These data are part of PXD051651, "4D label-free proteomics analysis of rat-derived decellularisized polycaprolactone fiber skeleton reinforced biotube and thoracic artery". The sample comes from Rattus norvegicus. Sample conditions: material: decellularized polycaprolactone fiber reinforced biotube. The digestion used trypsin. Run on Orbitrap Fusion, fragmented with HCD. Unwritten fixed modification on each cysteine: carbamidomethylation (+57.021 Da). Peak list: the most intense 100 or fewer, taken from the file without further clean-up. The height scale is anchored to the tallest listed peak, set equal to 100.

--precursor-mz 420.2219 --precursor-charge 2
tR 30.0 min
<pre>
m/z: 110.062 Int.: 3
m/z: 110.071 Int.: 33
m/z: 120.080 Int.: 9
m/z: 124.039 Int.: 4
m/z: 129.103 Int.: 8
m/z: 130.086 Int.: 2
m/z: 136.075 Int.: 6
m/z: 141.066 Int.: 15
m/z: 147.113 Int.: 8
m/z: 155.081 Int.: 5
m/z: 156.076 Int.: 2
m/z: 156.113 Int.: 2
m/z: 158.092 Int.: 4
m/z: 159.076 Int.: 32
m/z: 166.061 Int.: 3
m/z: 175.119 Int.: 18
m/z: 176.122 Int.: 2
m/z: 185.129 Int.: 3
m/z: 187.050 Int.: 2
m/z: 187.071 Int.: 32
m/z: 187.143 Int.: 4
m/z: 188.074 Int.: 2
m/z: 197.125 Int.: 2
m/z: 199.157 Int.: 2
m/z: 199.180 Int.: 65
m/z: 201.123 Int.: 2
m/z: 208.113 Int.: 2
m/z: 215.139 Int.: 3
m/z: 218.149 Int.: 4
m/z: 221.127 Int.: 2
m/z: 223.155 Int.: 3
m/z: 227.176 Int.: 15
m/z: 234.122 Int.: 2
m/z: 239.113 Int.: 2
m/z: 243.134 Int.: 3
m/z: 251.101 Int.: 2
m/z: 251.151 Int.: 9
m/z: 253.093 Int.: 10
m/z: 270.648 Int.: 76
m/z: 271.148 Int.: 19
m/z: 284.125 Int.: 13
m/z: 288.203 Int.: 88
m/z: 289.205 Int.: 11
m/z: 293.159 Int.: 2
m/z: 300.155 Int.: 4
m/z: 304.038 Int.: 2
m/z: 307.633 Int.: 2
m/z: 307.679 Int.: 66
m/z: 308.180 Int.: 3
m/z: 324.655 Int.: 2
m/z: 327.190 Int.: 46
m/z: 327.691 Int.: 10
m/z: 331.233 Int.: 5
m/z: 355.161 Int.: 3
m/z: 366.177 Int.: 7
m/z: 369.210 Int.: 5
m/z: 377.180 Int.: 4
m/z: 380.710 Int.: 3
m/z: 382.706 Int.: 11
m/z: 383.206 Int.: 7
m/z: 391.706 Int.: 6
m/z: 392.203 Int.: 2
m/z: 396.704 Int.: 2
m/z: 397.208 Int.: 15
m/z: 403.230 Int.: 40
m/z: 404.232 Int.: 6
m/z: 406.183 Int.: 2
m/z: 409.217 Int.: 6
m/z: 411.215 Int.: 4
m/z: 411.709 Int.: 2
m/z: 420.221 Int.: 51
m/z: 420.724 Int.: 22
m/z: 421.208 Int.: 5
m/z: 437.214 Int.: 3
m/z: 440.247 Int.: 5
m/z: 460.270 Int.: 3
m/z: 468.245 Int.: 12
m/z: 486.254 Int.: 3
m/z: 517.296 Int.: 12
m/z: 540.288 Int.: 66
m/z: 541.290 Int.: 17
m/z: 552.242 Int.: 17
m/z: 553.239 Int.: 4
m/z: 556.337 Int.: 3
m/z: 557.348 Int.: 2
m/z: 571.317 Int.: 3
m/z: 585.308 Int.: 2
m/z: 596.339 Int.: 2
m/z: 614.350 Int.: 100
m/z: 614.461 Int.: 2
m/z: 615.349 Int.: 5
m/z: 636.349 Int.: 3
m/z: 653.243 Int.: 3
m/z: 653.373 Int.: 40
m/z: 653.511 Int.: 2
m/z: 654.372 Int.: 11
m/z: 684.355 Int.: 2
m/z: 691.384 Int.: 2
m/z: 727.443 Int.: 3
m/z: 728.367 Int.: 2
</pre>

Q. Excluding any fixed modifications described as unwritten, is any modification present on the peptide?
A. No.

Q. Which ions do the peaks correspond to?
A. H immonium = 110.071, y1-NH3 = 158.092, a2 = 159.076, y1 = 175.119, y1 isotope = 176.122, b2 = 187.071, b2 isotope = 188.074, int. EL-CO = 215.139, int. LH-CO = 223.155, int. EL = 243.134, int. LH = 251.151, int. HD = 253.093, y4(2+) = 270.648, y4(2+) isotope = 271.148, y2 = 288.203, y2 isotope = 289.205, b3 = 300.155, y5(2+) = 327.190, y5(2+) isotope = 327.691, int. LHD = 366.177, y6-H2O(2+) = 382.706, y6-H2O(2+) isotope = 383.206, y3 = 403.230, y3 isotope = 404.232, a4 = 409.217, parent-H2O(2+) = 411.215, parent-NH3(2+) = 411.709, parent(2+) = 420.221, parent(2+) isotope = 420.724, b4 = 437.214, y4 = 540.288, y4 isotope = 541.290, b5 = 552.242, y5-NH3 = 636.349, y5 = 653.373, y5 isotope = 654.372

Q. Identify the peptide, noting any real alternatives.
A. GELHDLR - very strong, 99%

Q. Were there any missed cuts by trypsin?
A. It has none.

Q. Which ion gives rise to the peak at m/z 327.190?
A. You are looking at y5(2+) at m/z 327.190, which corresponds to the last 5 residues (LHDLR), charge 2+.

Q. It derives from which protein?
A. Prelamin-A/C (Lmna, P48679), residues 160 to 166 (other genes whose proteins hold it: 1).

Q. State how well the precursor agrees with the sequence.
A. The m/z should be 420.2221 in theory, so the error is -0.6 ppm.